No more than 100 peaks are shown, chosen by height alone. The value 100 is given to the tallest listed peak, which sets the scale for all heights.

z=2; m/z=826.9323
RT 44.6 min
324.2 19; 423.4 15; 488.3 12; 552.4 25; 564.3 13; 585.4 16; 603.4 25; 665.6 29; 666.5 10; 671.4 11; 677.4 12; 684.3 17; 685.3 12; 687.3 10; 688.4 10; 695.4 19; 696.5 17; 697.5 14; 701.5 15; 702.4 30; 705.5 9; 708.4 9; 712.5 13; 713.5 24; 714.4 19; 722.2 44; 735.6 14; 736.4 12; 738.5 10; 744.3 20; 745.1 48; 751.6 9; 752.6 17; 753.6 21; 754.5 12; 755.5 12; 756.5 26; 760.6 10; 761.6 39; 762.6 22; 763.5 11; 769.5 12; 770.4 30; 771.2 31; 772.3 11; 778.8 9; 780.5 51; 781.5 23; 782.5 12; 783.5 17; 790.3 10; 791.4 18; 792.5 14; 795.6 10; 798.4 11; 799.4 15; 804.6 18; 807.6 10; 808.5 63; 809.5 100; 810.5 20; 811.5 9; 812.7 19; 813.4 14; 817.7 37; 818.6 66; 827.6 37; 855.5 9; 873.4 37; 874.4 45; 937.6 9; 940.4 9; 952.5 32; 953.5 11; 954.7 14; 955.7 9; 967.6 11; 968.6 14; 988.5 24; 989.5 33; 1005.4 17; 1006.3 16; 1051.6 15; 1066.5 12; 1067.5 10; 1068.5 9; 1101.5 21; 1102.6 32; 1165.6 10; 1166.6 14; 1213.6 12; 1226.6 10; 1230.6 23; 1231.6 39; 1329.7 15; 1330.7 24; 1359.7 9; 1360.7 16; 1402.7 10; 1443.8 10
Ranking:
* PILVELDGDVNGHKF, firm
Mods: none
Theoretical neutral mass: 1651.8570 Da
Precursor mass error: -4.2 ppm
Bonds covered: 10 of 14
Source protein: Green fluorescent protein (GFP, P42212)
Protein positions: 13-27
Taxon: Aequorea victoria
Measured neutral mass: 1651.850 Da
Termini: one end was not made by the enzyme
Order not shown by the fragments: P1-I2, G8-D9, G12-H13, K14-F15
Matched peaks:
324.2 b3
423.4 b4
488.3 y4
552.4 b5
665.6 b6 or y12^2
701.5 y6
722.2 y13^2
780.5 b7
781.5 b7 13C
798.4 y7-H2O
799.4 y7-NH3
817.7 prec-H2O^2
855.5 y8-H2O
873.4 y8
952.5 b9
953.5 b9 13C
988.5 y9
1051.6 b10
1101.5 y10
1165.6 b11
1213.6 y11-NH3
1230.6 y11
1329.7 y12
1359.7 b13

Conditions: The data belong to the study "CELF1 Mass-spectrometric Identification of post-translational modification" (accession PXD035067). The origin of the sample is Homo sapiens. The study asks how phosphorylation controls the stability of the RNA-binding protein CELF1 during epithelial-to-mesenchymal transition of breast epithelial cells. GFP-tagged CELF1 was expressed in MCF-10A cells treated with TGF-beta and the proteasome inhibitor MG-132, pulled down with GFP-trap, gel-purified and digested separately with trypsin or chymotrypsin to map post-translational modification sites. Recorded for this sample: strain: MCF-10A; material: cells, GFP-CELF1 immunoprecipitate gel band; genotype: overexpression of GFP-tagged wild-type CELF1; extract: chymotrypsin digest. Protein cleavage by chymotrypsin. Mass spectrometer: Orbitrap Fusion Lumos. Fragmentation method: CID. MS2 resolution: low (0.5 m/z tolerance).